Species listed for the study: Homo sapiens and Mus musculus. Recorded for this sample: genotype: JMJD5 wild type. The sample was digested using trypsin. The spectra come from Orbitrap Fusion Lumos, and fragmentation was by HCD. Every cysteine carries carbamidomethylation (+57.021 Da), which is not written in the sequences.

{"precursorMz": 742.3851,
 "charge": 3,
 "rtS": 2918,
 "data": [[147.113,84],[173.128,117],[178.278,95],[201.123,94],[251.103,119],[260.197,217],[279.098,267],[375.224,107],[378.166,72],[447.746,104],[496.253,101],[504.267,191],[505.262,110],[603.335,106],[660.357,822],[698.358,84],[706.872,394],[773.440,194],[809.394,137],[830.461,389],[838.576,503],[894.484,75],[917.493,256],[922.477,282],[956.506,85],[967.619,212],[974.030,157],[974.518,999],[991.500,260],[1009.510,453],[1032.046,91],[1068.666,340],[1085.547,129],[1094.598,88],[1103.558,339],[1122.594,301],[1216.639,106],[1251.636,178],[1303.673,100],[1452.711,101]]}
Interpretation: YDVFRQLSLEGSGLGVEDLK
Match probability: 0.99
Alternative assignments: none found
Chemical formula: C99H157N25O33; Theoretical neutral mass: 2224.1376 Da; Mass error: -1.8 ppm; Explained intensity: 79%; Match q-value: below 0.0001; Protein match: Synergin gamma (SYNRG, Q9UMZ2); Species: Homo sapiens
Assignments: 147.113 y1; 260.197 y2; 375.224 y3; 504.267 y4; 603.335 y5; 660.357 y6; 773.440 y7; 830.461 y8; 917.493 y9; 974.518 y10; 1103.558 y11; 1216.639 y12; 1303.673 y13; 974.030 y18++; 279.098 b2; 378.166 b3; 809.394 b6; 922.477 b7; 1009.510 b8; 505.262 b8++; 1122.594 b9; 1251.636 b10; 1452.711 b13; 956.506 y10-H2O; 1085.547 y11-H2O; 991.500 b8-H2O; 496.253 b8-H2O++; 251.103 a2; 894.484 a7; 1094.598 a9; 173.128 internal-LS-CO; 201.123 internal-LS